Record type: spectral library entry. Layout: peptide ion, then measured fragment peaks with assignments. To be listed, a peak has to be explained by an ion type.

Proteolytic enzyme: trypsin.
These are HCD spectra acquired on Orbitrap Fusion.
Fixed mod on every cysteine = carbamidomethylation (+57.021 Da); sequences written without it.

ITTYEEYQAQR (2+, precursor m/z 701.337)
• [136.076] 1.000 imm Y
• [175.119] 0.578 y1
• [187.144] 0.322 a2
• [197.128] 0.287 b2-H2O
• [215.139] 0.295 b2
• [665.338] 0.276 y5
• [794.380] 0.460 y6
• [923.422] 0.561 y7
• [1086.483] 0.373 y8
• [1187.533] 0.486 y9
Confidence: 99%

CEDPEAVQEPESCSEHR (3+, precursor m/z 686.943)
• [175.119] 0.157 y1
• [199.107] 0.075 int PE-CO
• [227.103] 0.182 int PE
• [228.134] 0.076 int VQ
• [258.108] 0.095 int QE
• [262.085] 0.204 a2
• [290.080] 0.212 b2
• [298.140] 0.204 int PEA
• [312.178] 0.127 y2
• [342.129] 0.067 int EDP
• [397.208] 0.093 int PEAV
• [405.107] 0.319 b3
• [413.167] 0.101 int DPEA
• [501.209] 0.289 y8^2
• [631.203] 0.084 b5
• [654.309] 0.067 int PEAVQE
• [702.240] 0.357 b6
• [775.314] 0.158 y6
• [801.308] 0.255 b7
• [827.859] 0.174 y14^2
• [828.361] 0.219 y14^2 M+1
• [904.356] 0.111 y7
• [1001.409] 1.000 y8
• [1130.452] 0.242 y9
• [1258.509] 0.139 y10
Confidence: 99%

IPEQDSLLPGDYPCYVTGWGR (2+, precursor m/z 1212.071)
• [159.092] 0.032 imm W
• [175.118] 0.052 y1
• [183.149] 0.036 a2
• [211.144] 0.048 b2
• [227.102] 0.092 int PE
• [232.140] 0.043 y2
• [340.187] 0.038 b3
• [355.161] 0.158 int PEQ
• [468.245] 0.060 b4
• [470.188] 0.252 int PEQD
• [475.238] 0.040 y4
• [557.219] 0.064 int PEQDS
• [576.289] 0.067 y5
• [583.272] 0.057 b5
• [642.310] 0.047 a6
• [652.293] 0.157 b6-H2O
• [670.304] 0.158 b6
• [675.359] 0.033 y6
• [755.394] 0.110 a7
• [765.377] 0.111 b7-H2O
• [783.388] 0.250 b7
• [868.475] 0.078 a8
• [896.471] 0.124 b8
• [1095.502] 0.134 y9
• [1258.565] 0.238 y10
• [1430.617] 0.059 y12
• [1527.666] 1.000 y13
• [1640.751] 0.168 y14
Confidence: 99%

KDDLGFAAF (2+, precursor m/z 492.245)
• [120.081] 1.000 imm F
• [166.086] 0.847 y1
• [237.124] 0.216 y2
• [529.262] 0.069 b5
• [676.330] 0.198 b6
• [747.367] 0.264 b7
• [818.404] 0.144 b8
Confidence: 98%